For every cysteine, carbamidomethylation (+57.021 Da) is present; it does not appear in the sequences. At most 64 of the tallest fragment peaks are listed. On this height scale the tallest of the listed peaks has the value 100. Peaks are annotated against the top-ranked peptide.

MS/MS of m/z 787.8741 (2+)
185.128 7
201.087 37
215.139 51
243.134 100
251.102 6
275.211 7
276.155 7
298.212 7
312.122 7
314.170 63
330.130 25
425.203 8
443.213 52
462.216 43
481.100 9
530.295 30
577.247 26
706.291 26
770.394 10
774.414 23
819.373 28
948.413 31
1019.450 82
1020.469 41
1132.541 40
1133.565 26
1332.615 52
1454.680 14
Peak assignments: 276.155 -> y2 +EK, 462.216 -> y4 +GE, 577.247 -> y5 +D, 706.291 -> y6 +E, 819.373 -> y7 +L, 948.413 -> y8 +E, 1019.450 -> y9 +A, 1132.541 -> y10 +I, 1332.615 -> y12 +AE, 243.134 -> b2 +IE, 314.170 -> b3 +A, 443.213 -> b4 +E, 425.203 -> b4-H2O, 215.139 -> a2, 185.128 -> int IA, 201.087 -> int EA, 330.130 -> int EAE
Match: IEAEIAELEDGEEK [99%]
Modifications: none; Chemical formula: C66H107N15O29; Mass error: -1.4 ppm; Explained intensity: 79%; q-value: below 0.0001; Protein: Ribosome-binding ATPase YchF (ychF, Q9HVC2); Organism: Pseudomonas aeruginosa; Observed mass: 1573.734 Da

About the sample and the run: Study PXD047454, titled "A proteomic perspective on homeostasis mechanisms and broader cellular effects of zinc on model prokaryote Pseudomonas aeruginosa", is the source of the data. The sample was sourced from Pseudomonas aeruginosa PAO1. Proteomic study of how zinc availability affects Pseudomonas aeruginosa, comparing cultures grown in M9 minimal medium with or without 14.2 µM added Zn2+. Strain MPAO1 and a cntM knockout unable to make the zinc-complexing metabolite pseudopaline were used, with biological triplicates analysed by both DDA and DIA. The sample: material: cells; medium: M9 minimal medium; time: 16 h (mid-log phase). Protease used: trypsin. Mass spectrometer: Q Exactive.